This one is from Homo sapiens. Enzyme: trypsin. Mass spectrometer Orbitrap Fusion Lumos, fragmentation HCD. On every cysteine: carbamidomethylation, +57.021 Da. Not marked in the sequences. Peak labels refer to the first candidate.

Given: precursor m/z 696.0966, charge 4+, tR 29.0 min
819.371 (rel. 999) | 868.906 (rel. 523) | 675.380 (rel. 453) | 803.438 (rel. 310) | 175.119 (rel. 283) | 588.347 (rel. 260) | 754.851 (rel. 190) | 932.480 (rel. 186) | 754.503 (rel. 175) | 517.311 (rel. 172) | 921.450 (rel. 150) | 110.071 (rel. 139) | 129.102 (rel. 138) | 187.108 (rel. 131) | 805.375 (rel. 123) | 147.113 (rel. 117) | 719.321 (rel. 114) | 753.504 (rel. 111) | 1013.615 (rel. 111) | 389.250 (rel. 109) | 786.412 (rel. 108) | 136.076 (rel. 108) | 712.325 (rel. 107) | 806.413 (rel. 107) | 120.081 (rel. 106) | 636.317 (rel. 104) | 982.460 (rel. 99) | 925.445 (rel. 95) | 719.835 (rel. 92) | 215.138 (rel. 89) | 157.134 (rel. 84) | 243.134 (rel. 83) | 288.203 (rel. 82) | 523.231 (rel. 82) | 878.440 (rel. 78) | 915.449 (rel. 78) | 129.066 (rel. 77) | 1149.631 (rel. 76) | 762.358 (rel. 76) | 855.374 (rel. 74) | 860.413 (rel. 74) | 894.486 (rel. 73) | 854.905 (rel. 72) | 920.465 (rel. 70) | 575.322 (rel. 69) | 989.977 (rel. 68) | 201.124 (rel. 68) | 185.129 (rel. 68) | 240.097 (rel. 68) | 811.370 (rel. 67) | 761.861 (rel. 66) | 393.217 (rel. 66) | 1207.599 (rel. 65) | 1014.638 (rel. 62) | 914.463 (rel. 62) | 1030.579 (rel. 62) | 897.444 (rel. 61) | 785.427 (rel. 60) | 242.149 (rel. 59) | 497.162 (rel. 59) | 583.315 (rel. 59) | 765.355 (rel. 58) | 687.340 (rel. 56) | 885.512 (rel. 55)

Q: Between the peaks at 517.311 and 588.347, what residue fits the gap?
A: For a gap of 71.036, the match is alanine (A), with residue mass 71.037.

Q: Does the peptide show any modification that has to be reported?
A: No modifications to list.

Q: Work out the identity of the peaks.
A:
imm(H)	110.07
y1	175.12
a2	187.11
int. TL	215.14
int. LE	243.13
y2	288.20
y3	389.25
y7-H2O 2+	393.22
y4	517.31
y5	588.35
y6	675.38
b14 2+	754.85
y7-H2O	785.43
y7-NH3	786.41
y7	803.44
b15 2+	819.37
b16 2+	868.91
y8-H2O	914.46
y8-NH3	915.45
b17 2+	925.45
y8	932.48
b9	982.46
b18 2+	989.98

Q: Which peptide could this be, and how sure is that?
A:
* DVGCSGLHRPQTEAEVLEQSAQTLR [confident]

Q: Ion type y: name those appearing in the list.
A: y1, y2, y3, y4, y5, y6, y7 and y8.